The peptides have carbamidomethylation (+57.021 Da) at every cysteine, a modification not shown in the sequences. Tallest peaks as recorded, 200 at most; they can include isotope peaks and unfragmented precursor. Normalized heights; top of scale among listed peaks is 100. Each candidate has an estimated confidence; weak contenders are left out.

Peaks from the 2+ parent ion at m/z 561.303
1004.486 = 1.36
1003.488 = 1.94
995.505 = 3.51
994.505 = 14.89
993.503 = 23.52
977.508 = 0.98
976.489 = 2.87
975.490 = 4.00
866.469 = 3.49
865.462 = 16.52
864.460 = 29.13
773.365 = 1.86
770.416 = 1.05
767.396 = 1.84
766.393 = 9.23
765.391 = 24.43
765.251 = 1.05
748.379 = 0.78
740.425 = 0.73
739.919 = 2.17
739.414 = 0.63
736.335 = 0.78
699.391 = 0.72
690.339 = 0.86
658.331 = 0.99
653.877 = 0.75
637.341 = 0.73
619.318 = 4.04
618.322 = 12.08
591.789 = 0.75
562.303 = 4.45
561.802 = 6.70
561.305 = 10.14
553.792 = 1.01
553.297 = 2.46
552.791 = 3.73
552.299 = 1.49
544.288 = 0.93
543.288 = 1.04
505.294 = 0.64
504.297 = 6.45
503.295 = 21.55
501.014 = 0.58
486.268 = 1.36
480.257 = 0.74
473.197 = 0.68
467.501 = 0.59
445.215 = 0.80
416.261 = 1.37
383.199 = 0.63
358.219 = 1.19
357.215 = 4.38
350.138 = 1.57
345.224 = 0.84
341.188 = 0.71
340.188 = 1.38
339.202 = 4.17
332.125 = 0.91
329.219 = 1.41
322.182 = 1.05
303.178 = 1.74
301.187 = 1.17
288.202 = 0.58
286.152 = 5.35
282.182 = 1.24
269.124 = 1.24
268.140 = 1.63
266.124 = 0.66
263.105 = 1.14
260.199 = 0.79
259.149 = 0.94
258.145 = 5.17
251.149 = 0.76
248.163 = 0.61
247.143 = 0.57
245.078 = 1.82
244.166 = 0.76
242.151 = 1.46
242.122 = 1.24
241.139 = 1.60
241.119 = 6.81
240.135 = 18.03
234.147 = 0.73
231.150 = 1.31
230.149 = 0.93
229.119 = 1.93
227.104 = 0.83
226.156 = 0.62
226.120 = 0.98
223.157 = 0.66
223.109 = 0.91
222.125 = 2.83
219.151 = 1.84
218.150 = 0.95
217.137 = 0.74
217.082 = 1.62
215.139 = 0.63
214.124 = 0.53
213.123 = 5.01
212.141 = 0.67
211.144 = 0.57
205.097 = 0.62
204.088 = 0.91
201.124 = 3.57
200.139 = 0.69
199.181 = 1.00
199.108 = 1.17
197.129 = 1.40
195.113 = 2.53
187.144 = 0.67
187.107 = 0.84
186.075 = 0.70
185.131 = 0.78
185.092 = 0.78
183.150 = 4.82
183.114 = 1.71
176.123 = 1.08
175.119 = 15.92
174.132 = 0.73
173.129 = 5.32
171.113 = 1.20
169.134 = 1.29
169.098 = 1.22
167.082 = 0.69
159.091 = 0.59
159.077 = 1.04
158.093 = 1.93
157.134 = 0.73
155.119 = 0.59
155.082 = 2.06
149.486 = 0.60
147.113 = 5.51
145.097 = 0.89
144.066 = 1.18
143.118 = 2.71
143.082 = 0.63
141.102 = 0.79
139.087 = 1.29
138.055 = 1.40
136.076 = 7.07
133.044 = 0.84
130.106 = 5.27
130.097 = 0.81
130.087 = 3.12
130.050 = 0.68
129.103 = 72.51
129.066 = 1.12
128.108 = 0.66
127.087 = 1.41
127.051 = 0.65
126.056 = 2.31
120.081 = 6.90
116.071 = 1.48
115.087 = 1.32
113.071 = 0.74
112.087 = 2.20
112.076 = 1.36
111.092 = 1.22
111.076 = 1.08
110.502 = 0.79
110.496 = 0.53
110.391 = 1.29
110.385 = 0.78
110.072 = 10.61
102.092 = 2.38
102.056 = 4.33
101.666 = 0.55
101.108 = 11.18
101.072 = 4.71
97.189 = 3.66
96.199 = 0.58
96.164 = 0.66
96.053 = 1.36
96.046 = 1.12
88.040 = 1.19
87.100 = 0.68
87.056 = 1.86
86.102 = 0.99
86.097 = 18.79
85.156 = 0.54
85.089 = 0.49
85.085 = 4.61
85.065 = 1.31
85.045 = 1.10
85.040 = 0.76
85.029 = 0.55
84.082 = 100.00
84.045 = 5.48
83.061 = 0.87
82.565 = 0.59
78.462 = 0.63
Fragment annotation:
ion	m/z
y1 +R	175.12
y2 +Q	303.18
y3 +I	416.26
y4 +S	503.30
y5 +D	618.32
y6 +F	765.39
y6^2	383.20
y7 +V	864.46
y8 +E	993.50
b2 +KE	258.15
b3 +V	357.22
y1-NH3	158.09
y2-NH3	286.15
y8-H2O	975.49
b2-H2O	240.14
b2-NH3	241.12
b3-H2O	339.20
b3-NH3	340.19
b4-H2O	486.27
a1	101.11
a2	230.15
a3	329.22
prec-H2O^2	552.30
prec-NH3^2	552.79
prec^2	561.31
internal SI-CO	173.13
internal SI-H2O	183.11
internal SI	201.12
internal VF-CO	219.15
internal EV	229.12
internal IQ	242.15
internal VF	247.14
internal FD	263.11
internal FDS-H2O	332.13
internal FDS	350.14
Imm-E-H2O	84.05
Imm-K-NH3	84.08
Imm-L/I	86.10
Imm-D	88.04
Imm-Q	101.07
Imm-E	102.06
Imm-R-NH3	112.09
Imm-F	120.08
Imm-L/I M+1	87.10
internal SI-CO M+1	174.13
y1 M+1	176.12
b2-H2O M+1	241.14
b2-NH3 M+1	242.12
b2 M+1	259.15
b3 M+1	358.22
y4 M+1	504.30
prec-NH3^2 M+1	553.30
prec^2 M+1	561.80
prec^2 M+2	562.30
y6 M+1	766.39
y6 M+2	767.40
y7 M+1	865.46
y7 M+2	866.47
y8-H2O M+1	976.49
y8 M+1	994.51
y8 M+2	995.51
Assignment: KEVFDSIQR (99%)
PTMs: none
Chemical formula: C49H80N14O16
Share of listed intensity explained: 65%

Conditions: Digestion enzyme: trypsin. Instrument of acquisition: Q Exactive HF.